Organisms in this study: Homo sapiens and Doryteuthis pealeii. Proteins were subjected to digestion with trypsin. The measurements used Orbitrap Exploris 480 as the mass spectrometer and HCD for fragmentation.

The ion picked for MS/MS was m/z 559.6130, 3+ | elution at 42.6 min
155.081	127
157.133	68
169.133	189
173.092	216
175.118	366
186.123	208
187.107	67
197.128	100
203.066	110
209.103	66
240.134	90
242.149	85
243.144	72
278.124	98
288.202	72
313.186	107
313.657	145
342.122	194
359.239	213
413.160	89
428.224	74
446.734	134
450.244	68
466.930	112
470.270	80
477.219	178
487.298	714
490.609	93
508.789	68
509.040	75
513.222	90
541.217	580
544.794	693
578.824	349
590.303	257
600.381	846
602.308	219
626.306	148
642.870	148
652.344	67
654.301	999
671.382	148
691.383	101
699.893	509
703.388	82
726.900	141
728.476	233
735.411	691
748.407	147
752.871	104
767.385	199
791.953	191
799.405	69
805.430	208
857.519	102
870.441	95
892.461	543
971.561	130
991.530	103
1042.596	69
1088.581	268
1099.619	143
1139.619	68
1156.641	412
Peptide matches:
1. ATSDVDPVSGPSKGGFR (prob. 0.99)
PTMs: none
Molecular formula: C71H113N21O26
Monoisotopic mass: 1675.8166 Da
Error: +0.4 ppm
Backbone bonds with an ion: 8 of 16
Peak assignments:
155.081  b2-H2O+
173.092  b2+
175.118  y1+
243.144  int. KGG
313.186  int. PSK
446.734  y9++
544.794  y11++
602.308  y12++
748.407  y7+
752.871  y15++
805.430  y8+
892.461  y9+
991.530  y10+
1088.581  y11+